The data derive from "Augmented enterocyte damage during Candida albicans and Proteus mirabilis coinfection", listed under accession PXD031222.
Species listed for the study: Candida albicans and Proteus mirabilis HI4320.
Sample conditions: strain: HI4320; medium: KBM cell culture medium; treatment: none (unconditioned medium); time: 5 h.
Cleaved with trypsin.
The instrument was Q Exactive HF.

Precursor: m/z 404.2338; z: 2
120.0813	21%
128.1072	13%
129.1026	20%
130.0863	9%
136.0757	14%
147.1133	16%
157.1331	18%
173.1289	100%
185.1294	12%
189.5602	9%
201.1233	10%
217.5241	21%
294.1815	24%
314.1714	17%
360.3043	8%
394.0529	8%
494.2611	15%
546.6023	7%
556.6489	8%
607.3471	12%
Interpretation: SIIAEFK [85%]; or SLLAEFK [10%]
Mods: none
Elemental formula: C38H62N8O11
Monoisotopic mass: 806.4538 Da
Matched intensity: 76%
Bonds covered: 4 of 6
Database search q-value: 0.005
Neutral mass: 806.453 Da
Explained peaks (first sequence): {"173.1289": "a_2", "294.1815": "y_2", "120.0813": "immonium F", "129.1026": "y_1-H2O", "157.1331": "int(IA-CO)", "314.1714": "int(IAE)", "147.1133": "y_1", "494.2611": "y_4", "607.3471": "y_5", "185.1294": "int(IA)", "201.1233": "b_2", "130.0863": "y_1-NH3"}